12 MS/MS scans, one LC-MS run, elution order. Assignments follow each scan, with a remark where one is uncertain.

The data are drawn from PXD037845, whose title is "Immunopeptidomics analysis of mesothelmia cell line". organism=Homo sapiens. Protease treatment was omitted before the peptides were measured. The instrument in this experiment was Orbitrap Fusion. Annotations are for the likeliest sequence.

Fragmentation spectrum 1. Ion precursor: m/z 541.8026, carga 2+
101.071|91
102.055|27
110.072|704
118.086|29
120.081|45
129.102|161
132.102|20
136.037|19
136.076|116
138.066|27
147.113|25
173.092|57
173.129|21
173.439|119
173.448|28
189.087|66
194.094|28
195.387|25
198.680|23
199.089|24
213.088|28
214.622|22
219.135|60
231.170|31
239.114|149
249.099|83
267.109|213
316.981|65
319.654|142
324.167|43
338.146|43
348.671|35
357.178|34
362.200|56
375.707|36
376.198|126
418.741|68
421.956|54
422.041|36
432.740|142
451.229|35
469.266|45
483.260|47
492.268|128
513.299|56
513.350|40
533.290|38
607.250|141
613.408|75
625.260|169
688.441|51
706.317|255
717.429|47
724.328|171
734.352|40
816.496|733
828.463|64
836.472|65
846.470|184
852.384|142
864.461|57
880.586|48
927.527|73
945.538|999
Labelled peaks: 118.086 = y1 +V; 219.135 = y2 +T; 688.441 = y6; 816.496 = y7 +Q; 945.538 = y8 +E; 267.109 = b2 +HE; 319.654 = b5^2+ +QSR; 376.198 = b6^2+ +I; 432.740 = b7^2+ +I; 483.260 = b8^2+ +T; 927.527 = y8-H2O; 249.099 = b2-H2O; 239.114 = a2; 533.290 = prec-NH3^2+; 101.071 = Imm-Q; 102.055 = Imm-E; 110.072 = Imm-H
Best candidate: HEQSRIITV [98%]
Intensity explained: 54%
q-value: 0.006

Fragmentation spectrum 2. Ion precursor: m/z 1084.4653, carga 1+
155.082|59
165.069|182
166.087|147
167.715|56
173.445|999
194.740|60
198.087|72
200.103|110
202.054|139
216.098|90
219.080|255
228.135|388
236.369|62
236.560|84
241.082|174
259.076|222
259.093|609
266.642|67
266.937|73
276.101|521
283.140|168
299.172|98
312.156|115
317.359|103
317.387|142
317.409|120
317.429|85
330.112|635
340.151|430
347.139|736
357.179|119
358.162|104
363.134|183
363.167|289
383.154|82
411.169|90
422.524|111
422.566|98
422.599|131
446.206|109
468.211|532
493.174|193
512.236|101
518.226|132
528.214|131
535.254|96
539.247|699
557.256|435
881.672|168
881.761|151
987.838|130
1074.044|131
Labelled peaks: 166.087 = y1 +F; 528.214 = y4 +M(ox)QS; 259.093 = b2 +EE; 358.162 = b3 +V; 557.256 = b5 +QA; 363.167 = y3-H2O; 535.254 = y5-CH4SO; 468.211 = b4-H2O; 539.247 = b5-H2O; 299.172 = internal VQA; 347.139 = internal QAM(ox); 357.179 = internal EVQ; 363.134 = internal M(ox)QS; 446.206 = internal VQAM(ox)
Best candidate: EEVQAM(ox)QSF [99%]
Intensity explained: 38%
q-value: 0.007

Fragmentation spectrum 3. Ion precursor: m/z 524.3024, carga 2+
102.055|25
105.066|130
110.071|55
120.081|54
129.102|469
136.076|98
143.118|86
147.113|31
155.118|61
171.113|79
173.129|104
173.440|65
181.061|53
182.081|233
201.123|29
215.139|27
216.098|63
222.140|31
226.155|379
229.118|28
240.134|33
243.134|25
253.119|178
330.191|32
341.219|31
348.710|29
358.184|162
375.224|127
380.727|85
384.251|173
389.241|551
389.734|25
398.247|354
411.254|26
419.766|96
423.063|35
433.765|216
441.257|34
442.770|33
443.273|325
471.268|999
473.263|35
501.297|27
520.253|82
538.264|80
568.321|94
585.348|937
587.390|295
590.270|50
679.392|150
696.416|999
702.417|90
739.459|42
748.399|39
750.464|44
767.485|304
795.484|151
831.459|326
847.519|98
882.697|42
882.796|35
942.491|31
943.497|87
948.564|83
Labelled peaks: 182.081 = y1 +Y; 253.119 = y2 +A; 358.184 = b3 +RNS; 471.268 = b4 +L; 568.321 = b5 +P; 696.416 = b6 +K; 348.710 = b6^2+; 795.484 = b7 +V; 398.247 = b7^2+; 433.765 = b8^2+ +A; 679.392 = b6-NH3; 389.241 = b7-H2O^2+; 389.734 = b7-NH3^2+; 330.191 = a3; 443.273 = a4; 767.485 = a7; 143.118 = internal VA-CO; 171.113 = internal VA; 173.129 = internal SL-CO; 201.123 = internal SL; 226.155 = internal PK; 136.076 = Imm-Y
Best candidate: RNSLPKVAY [95%]
Intensity explained: 57%
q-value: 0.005

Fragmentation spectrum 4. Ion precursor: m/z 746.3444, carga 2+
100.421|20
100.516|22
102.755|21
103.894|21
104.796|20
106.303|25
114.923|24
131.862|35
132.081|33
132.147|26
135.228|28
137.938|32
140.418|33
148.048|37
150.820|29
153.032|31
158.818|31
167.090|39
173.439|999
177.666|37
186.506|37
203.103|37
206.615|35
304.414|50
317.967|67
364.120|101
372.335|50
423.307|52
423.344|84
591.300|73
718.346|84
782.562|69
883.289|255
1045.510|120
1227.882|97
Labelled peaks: -
Best candidate: unknown

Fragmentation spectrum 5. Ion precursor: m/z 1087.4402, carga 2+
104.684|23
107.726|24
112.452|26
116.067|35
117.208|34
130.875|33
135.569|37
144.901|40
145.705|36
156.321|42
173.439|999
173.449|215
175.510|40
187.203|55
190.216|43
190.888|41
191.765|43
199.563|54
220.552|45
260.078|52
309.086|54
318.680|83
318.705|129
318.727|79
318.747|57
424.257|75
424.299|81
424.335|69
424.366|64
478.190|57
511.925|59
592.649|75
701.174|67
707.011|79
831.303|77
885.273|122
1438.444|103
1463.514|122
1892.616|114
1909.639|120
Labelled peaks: -
Best candidate: none found

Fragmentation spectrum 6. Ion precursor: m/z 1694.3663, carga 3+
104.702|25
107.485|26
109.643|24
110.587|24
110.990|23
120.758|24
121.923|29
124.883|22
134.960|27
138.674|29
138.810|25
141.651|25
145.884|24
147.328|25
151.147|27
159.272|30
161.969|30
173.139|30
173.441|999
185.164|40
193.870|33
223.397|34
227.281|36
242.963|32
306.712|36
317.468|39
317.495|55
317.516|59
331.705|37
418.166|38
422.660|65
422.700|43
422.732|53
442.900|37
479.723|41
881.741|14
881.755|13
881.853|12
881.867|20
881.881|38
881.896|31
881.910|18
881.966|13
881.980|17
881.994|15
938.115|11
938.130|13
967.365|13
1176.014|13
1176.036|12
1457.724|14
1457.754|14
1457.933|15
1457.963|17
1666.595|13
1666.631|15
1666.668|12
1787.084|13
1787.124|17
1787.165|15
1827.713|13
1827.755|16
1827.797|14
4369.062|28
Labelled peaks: -
Best candidate: unidentified

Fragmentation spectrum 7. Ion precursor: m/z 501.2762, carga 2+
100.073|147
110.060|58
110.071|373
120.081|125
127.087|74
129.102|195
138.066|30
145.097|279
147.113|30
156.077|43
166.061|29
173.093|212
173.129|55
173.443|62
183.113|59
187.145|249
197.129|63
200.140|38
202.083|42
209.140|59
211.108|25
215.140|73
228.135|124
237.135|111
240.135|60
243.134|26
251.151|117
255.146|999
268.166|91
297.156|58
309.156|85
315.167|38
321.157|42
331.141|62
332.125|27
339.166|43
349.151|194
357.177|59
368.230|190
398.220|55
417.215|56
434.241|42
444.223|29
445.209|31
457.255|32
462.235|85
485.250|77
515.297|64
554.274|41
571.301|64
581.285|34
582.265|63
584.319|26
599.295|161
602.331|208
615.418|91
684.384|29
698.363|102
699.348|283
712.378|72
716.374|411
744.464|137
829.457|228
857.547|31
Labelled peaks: 255.146 = y2 +HV; 368.230 = y3 +I; 515.297 = y4 +F; 602.331 = y5 +S; 716.374 = y6 +N; 829.457 = y7 +L; 173.093 = b2 +AT; 237.135 = y2-H2O; 584.319 = y5-H2O; 698.363 = y6-H2O; 699.348 = y6-NH3; 268.166 = b3-H2O; 145.097 = a2; 187.145 = internal TL-CO; 197.129 = internal TL-H2O; 200.140 = internal LN-CO; 202.083 = internal NS; 215.140 = internal TL; 228.135 = internal LN; 251.151 = internal IH; 297.156 = internal LNS-H2O; 315.167 = internal LNS; 331.141 = internal NSF-H2O; 349.151 = internal NSF; 398.220 = internal FIH; 462.235 = internal LNSF; 485.250 = internal SFIH; 110.071 = Imm-H; 120.081 = Imm-F
Best candidate: ATLNSFIHV [99%]
Intensity explained: 70%
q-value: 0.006

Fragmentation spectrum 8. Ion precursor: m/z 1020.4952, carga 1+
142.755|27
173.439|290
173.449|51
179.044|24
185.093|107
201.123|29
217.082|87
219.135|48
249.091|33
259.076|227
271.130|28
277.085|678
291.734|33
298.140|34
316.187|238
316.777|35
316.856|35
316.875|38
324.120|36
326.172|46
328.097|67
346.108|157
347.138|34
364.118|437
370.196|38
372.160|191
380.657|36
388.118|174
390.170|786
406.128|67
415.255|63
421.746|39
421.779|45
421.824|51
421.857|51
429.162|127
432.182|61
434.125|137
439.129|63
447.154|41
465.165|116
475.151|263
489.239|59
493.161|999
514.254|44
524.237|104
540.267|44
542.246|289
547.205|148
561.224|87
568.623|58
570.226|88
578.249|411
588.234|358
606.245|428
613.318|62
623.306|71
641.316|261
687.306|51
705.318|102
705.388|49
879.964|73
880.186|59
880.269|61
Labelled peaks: 219.135 = y2 +SI; 316.187 = y3 +P; 415.255 = y4 +V; 217.082 = b2 +SE; 364.118 = b3 +M(ox); 493.161 = b4 +E; 606.245 = b5 +L; 705.318 = b6 +V; 201.123 = y2-H2O; 429.162 = b4-CH4SO; 475.151 = b4-H2O; 542.246 = b5-CH4SO; 588.234 = b5-H2O; 641.316 = b6-CH4SO; 687.306 = b6-H2O; 465.165 = a4; 578.249 = a5; 372.160 = internal M(ox)EL-H2O; 388.118 = internal EM(ox)E-H2O; 390.170 = internal M(ox)EL; 406.128 = internal EM(ox)E; 489.239 = internal M(ox)ELV
Best candidate: SEM(ox)ELVPSI [99%]
Intensity explained: 62%
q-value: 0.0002

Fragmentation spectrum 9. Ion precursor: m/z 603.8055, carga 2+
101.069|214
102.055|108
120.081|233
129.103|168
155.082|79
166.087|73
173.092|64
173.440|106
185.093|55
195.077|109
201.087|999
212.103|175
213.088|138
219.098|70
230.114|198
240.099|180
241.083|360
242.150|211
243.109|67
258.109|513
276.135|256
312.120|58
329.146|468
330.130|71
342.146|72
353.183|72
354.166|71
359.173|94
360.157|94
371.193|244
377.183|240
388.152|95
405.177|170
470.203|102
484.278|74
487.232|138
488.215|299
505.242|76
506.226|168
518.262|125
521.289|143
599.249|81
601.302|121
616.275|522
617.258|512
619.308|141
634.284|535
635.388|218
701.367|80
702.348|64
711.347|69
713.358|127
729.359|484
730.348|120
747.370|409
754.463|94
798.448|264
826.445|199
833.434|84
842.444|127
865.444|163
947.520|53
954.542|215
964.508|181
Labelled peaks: 219.098 = y2 +EA; 230.114 = b2 +QT; 377.183 = b3 +F; 505.242 = b4 +Q; 634.284 = b5 +E; 747.370 = b6 +L; 201.087 = y2-H2O; 329.146 = y3-H2O; 330.130 = y3-NH3; 212.103 = b2-H2O; 213.088 = b2-NH3; 359.173 = b3-H2O; 360.157 = b3-NH3; 487.232 = b4-H2O; 488.215 = b4-NH3; 616.275 = b5-H2O; 617.258 = b5-NH3; 729.359 = b6-H2O; 730.348 = b6-NH3; 842.444 = b7-H2O; 101.069 = a1; 240.099 = internal QE-H2O; 242.150 = internal IQ; 258.109 = internal QE; 276.135 = internal FQ; 353.183 = internal QEL-H2O; 371.193 = internal QEL; 405.177 = internal FQE; 484.278 = internal QELI; 506.226 = internal TFQE; 518.262 = internal FQEL; 102.055 = Imm-E; 120.081 = Imm-F
Best candidate: QTFQELIQEA [98%]
Intensity explained: 69%
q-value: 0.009

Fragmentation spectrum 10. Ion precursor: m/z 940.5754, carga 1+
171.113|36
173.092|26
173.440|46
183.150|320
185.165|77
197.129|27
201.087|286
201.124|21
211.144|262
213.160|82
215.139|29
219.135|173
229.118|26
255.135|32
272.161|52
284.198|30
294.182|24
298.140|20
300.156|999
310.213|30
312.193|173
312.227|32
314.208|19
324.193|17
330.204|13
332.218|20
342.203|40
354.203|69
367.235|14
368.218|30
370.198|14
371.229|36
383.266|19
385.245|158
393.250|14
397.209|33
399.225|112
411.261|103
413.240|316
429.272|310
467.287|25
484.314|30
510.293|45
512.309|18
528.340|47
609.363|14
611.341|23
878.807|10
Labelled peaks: 219.135 = y2 +TV; 332.218 = y3 +I; 429.272 = y4 +P; 528.340 = y5 +V; 201.087 = b2 +AE; 300.156 = b3 +V; 413.240 = b4 +I; 512.309 = b5 +V; 609.363 = b6 +P; 201.124 = y2-H2O; 314.208 = y3-H2O; 411.261 = y4-H2O; 173.092 = a2; 272.161 = a3; 385.245 = a4; 484.314 = a5; 183.150 = internal PI-CO; 185.165 = internal VI-CO; 197.129 = internal VP; 211.144 = internal PI; 213.160 = internal VI; 215.139 = internal IT; 229.118 = internal EV; 294.182 = internal PIT-H2O; 310.213 = internal IVP; 312.193 = internal PIT; 312.227 = internal VIV; 324.193 = internal EVI-H2O; 342.203 = internal EVI
Best candidate: AEVIVPITV [95%]
Intensity explained: 86%
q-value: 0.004

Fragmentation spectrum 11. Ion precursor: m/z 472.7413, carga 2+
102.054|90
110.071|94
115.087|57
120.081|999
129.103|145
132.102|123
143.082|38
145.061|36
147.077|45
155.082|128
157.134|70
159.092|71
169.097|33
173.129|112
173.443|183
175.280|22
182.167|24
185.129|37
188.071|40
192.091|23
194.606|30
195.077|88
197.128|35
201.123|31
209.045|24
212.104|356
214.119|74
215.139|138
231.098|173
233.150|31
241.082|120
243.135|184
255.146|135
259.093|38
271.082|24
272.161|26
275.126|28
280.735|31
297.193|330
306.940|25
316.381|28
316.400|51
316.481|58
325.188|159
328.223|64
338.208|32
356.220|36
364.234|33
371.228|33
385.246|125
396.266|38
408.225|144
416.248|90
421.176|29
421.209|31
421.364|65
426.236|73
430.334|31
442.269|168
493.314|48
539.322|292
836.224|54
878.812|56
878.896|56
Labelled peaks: -
Best candidate: unidentified

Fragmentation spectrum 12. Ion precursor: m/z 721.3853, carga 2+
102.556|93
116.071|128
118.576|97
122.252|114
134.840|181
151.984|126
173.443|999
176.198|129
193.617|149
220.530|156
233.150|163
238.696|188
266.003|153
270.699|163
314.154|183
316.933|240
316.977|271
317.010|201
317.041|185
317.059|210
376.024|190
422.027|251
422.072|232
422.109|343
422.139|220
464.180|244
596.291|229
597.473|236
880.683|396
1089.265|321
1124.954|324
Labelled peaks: -
Best candidate: none found